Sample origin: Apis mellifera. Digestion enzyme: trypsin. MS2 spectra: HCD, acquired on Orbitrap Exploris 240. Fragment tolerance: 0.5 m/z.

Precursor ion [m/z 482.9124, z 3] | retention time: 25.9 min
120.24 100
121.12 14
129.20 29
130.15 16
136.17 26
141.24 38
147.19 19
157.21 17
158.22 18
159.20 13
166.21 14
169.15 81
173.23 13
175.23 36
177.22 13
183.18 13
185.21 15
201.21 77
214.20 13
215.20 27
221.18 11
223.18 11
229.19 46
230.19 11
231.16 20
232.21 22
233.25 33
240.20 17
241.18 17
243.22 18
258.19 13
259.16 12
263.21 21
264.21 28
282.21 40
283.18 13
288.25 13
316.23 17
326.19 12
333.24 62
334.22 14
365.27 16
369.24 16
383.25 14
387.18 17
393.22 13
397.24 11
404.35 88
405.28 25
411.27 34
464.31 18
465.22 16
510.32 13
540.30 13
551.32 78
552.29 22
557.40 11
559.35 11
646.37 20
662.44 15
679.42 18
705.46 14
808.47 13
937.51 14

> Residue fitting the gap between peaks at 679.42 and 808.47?
Here the gap is 129.05, a match for glutamate (E) with its residue mass of 129.04.

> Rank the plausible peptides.
#1 VEPALEEQFATGR (99%)

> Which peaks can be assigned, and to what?
- Imm-F, 120.24
- y(1)-H2O, 157.21
- y(1), 175.23
- a(2), 201.21
- y(2)-H2O, 214.20
- y(2)-NH3, 215.20
- b(2), 229.19
- y(2), 232.21
- y(3)-NH3, 316.23
- b(3), 326.19
- y(3), 333.24
- a(4), 369.24
- b(4), 397.24
- y(4), 404.35
- y(4) isotope, 405.28
- b(5), 510.32
- y(5), 551.32
- y(5) isotope, 552.29
- y(6), 679.42
- y(7), 808.47
- y(8), 937.51

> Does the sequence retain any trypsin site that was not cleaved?
The peptide contains none.